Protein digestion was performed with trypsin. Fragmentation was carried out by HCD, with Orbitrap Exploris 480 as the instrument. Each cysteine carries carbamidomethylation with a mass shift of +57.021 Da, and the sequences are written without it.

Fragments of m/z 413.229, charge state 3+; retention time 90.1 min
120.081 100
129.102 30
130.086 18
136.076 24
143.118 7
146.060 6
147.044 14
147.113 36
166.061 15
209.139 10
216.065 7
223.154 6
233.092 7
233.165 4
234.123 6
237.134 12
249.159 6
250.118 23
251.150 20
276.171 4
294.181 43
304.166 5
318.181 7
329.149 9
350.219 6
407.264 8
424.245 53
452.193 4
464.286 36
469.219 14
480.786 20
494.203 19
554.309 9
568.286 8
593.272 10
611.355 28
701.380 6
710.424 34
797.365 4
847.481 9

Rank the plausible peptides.
NYIHVFGLFK
ID confidence: confident
Other possibilities: none close

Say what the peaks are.
F immonium = 120.081, y7²⁺ = 424.245, y2 = 294.181, y4 = 464.286, y1 = 147.113, y6 = 710.424, y1-H2O = 129.102, y5 = 611.355, Y immonium = 136.076, a2 = 250.118, internal IH = 251.150, y8²⁺ = 480.786, y1-NH3 = 130.086, internal HV = 237.134, internal HV-CO = 209.139, y7 = 847.481, y3 = 407.264, internal FGL = 318.181, internal IH-CO = 223.154, internal IHV = 350.219, internal VFG = 304.166, y2-H2O = 276.171

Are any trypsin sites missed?
There are none.